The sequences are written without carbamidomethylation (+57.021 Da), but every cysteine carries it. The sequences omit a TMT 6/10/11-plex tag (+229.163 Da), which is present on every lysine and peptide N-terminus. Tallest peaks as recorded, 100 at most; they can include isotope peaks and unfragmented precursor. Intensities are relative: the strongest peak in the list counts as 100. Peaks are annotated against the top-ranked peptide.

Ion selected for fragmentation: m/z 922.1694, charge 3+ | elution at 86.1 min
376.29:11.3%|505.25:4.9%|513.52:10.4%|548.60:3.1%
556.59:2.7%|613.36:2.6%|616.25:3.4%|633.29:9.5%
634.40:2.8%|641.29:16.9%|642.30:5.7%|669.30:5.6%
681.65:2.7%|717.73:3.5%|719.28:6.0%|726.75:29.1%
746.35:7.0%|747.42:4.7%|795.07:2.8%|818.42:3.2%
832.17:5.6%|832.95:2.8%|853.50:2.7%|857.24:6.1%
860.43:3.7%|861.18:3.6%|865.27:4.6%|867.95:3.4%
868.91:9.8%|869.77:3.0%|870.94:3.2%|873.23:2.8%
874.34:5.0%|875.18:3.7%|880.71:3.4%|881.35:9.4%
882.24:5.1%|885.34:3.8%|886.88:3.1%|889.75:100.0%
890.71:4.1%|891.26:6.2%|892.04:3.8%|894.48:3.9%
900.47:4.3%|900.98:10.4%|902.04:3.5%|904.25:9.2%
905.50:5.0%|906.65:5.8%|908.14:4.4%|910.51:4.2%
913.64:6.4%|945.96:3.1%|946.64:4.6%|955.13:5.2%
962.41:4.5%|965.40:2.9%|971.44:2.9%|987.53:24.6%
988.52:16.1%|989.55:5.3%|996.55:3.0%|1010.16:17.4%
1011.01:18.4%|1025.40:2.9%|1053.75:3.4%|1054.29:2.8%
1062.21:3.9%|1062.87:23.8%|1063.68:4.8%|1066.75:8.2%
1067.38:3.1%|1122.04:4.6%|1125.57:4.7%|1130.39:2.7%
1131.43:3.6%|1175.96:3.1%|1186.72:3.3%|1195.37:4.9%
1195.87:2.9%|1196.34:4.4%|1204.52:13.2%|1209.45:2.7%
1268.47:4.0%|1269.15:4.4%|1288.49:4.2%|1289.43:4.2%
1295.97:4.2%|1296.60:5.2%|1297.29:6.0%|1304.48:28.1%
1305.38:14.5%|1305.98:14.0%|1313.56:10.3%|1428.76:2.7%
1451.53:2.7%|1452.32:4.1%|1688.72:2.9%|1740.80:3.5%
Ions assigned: 376.29 = y1 +K; 505.25 = y2 +E; 633.29 = y3 +Q; 746.35 = y4 +L; 987.53 = y6 +IQ; 1313.56 = y9 +PND; 1062.87 = y16^2; 1204.52 = y19^2 +GPE; 641.29 = b5; 910.51 = b7 +IR; 1025.40 = b8 +D; 513.52 = b8^2; 669.30 = b11^2 +AIQ; 726.75 = b12^2 +N; 889.75 = b15^2 +PND; 945.96 = b16^2 +I; 1010.16 = b17^2 +Q; 1066.75 = b18^2 +L; 616.25 = y3-17; 1296.60 = y9-17; 634.40 = y3 iso1; 642.30 = b5 iso1; 988.52 = y6 iso1
Assignment: GAGPEIRDAIQNPNDIQLQEK - 99%
Modifications: only the fixed ones; Monoisotopic mass: 2763.4921 Da; Precursor error: -2.1 ppm; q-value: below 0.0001; Species: Mus musculus; Measured neutral mass: 2763.486 Da; Residues the ladder does not order: G1-A2, G3-E5, I6-R7, A9-Q11, P13-D15

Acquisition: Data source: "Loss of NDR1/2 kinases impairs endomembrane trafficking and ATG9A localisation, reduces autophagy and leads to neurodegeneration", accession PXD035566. The sample was sourced from Mus musculus. The digestion used trypsin. Instrument = Orbitrap Eclipse; fragmentation = CID. Fragment masses are of low resolution, good to about 0.5 m/z.